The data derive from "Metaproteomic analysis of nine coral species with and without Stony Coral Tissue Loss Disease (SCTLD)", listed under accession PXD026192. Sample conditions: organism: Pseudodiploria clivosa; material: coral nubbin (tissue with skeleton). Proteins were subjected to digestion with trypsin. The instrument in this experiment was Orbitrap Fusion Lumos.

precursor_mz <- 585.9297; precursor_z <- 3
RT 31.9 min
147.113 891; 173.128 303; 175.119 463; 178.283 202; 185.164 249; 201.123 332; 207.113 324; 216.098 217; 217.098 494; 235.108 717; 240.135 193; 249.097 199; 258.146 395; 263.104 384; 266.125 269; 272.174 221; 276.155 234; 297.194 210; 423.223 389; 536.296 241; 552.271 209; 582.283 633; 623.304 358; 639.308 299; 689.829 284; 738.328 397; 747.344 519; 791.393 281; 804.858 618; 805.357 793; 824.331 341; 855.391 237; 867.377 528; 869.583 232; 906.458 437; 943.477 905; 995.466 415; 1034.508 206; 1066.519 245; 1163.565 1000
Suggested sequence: FDDTNPAKEN(deam)AEFEK (confidence 99%)
Mods: deamidation on N10
Monoisotopic mass: 1754.7635 Da
Mass error: +2.1 ppm
Share of listed intensity explained: 61%
Bond coverage: 14 of 14
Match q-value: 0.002
Precursor neutral mass: 1754.767 Da
Identified fragments:
- 147.11: y1+
- 216.10: int. TN
- 235.11: a2+
- 258.15: y2-H2O+
- 263.10: b2+
- 276.16: y2+
- 297.19: int. PAK
- 423.22: y3+
- 552.27: y4+
- 582.28: y10++
- 623.30: y5+
- 639.31: y11++
- 689.83: y12++
- 738.33: y6+
- 747.34: y13++
- 804.86: y14++
- 805.36: y14++ isotope
- 867.38: y7+
- 995.47: y8+
- 1066.52: y9+
- 1163.57: y10+